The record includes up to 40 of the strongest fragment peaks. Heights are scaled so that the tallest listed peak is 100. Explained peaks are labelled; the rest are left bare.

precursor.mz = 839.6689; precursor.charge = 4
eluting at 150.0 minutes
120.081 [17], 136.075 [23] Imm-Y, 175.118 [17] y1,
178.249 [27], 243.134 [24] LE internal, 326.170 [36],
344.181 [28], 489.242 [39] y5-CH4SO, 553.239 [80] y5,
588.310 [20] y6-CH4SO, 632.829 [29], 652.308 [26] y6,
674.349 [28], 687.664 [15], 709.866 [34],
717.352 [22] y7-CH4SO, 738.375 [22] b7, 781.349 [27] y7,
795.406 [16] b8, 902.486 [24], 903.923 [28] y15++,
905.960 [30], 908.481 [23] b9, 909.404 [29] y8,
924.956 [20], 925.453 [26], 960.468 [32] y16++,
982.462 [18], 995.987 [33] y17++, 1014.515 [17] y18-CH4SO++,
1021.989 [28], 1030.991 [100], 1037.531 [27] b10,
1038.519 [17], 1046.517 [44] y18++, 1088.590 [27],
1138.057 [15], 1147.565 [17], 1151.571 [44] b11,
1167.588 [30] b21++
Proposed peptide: VPNNALEGLENLTALYLQHNEIQEVGSSM(+15.99)R
Estimated probability: 95%
Calculated monoisotopic mass: 3354.6514 Da; Error: -1.5 ppm; Matched intensity: 54%; Bonds covered: 15 of 29; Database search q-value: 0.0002; Protein's organism: Homo sapiens; Measured neutral mass: 3354.646 Da; Residues the ladder does not order: V1-E7, Y16-E21, G26-M29

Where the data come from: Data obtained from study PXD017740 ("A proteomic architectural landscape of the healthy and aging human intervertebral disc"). The sample derives from Homo sapiens. Sample conditions: material: intervertebral disc; extract: 4M guanidine hydrochloride extract, tryptic peptides; fraction: high pH reversed-phase fraction 2. Enzyme used for proteolysis: trypsin. Data were collected with HCD fragmentation on Orbitrap Fusion Lumos.